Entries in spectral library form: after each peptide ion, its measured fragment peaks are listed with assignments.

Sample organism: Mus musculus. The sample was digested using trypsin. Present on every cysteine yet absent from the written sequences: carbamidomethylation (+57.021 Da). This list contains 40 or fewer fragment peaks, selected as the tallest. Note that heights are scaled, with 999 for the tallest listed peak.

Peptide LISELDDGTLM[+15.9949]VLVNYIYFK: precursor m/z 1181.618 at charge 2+
121.922 182
147.114 284 y1
163.601 174
199.180 999 a2
217.082 787 int(SE)
227.176 976 b2
247.112 241 int(M[+15.9949]V)
294.184 479 y2
296.198 184 b3-H2O
314.209 278 b3
330.168 450 int(ISE)
373.986 163
425.241 455 b4-H2O
443.255 574 b4
455.169 166
457.244 793 y3
519.106 161
528.343 219
551.594 164
570.326 395 y4
601.497 164
733.374 266
847.434 703 y6
946.499 532 y7
1059.588 716 y8
1158.623 336
1159.650 371
1300.606 246
1305.680 328 y10
1306.686 417 y10 M+1
1395.727 182
1406.844 178
1418.755 304 y11
1520.817 171
1534.536 237
1576.834 447 y13
1682.975 179
1806.904 427 y15
1807.851 327
1981.202 185
How sure: 99%

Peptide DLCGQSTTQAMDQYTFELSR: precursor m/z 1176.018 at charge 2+
133.043 515 immonium C(cam)
175.120 102 y1
201.123 152 a2
218.061 117 int(CG)
229.118 181 b2
235.085 251
262.151 280 y2
323.911 131
346.118 457 int(CGQ)
355.161 150
375.236 255 y3
389.150 422 b3
433.152 96 int(CGQS)
446.170 161 b4
463.197 207
504.279 340 y4
546.236 95 a5
574.229 206 b5
651.345 327 y5
661.258 160 b6
744.306 84 b7-H2O
752.395 521 y6
827.337 93
845.350 106 b8-H2O
863.358 109 b8
915.465 329 y7
1043.519 326 y8
1044.475 135
1062.447 132 b10
1158.547 570 y9
1289.585 673 y10
1360.619 999 y11
1471.657 165 y12-NH3
1488.676 520 y12
1572.704 87 y13-NH3
1589.718 779 y13
1690.773 497 y14
1760.781 101 y15-NH3
1777.807 778 y15
1962.879 212 y17
How sure: 99%